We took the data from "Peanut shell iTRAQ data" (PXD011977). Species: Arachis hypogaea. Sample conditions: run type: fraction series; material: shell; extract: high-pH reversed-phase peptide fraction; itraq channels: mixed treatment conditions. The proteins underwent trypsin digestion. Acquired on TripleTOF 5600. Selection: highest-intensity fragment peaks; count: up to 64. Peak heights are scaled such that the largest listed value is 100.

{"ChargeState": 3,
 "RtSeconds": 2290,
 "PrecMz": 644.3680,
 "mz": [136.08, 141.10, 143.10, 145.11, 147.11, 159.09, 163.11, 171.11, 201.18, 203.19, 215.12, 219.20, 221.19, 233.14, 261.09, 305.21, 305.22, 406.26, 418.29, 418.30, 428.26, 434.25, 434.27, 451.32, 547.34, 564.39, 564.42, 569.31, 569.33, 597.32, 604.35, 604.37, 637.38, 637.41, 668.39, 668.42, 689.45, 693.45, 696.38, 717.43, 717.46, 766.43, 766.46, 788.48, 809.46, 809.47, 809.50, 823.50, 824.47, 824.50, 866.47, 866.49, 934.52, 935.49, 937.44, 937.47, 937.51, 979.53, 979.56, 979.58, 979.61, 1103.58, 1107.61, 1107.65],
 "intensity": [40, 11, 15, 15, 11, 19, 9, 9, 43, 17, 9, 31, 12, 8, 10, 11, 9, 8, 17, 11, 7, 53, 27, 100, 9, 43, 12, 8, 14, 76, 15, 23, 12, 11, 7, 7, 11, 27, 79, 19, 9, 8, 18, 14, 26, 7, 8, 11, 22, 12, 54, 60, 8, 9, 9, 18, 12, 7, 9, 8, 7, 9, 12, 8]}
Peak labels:
- 451.32: y1 +K(itraq8)
- 564.39: y2 +L
- 693.45: y3 +E
- 824.50: y4 +M
- 434.25: b1 +(itraq8)-E
- 597.32: b2 +Y
- 696.38: b3 +V
- 809.47: b4 +L
- 866.49: b5 +G
- 979.58: b6 +L
- 1107.65: b7 +Q
- 934.52: y5-H2O
- 406.26: a1
- 569.33: a2
- 668.39: a3
- 171.11: LG internal
- 261.09: ME internal
- 136.08: imm. Y
Suggested sequence: (itraq8)-EYVLGLQMELK(itraq8)
Match probability: 99%
Modified residues: an iTRAQ 8-plex tag on the N-terminus and an iTRAQ 8-plex tag on K11; Molecular formula: C74[13C]14H147N19[15N]2O24S; Error: -12.3 ppm; Backbone bonds with an ion: 10 of 10; Precursor neutral mass: 1930.082 Da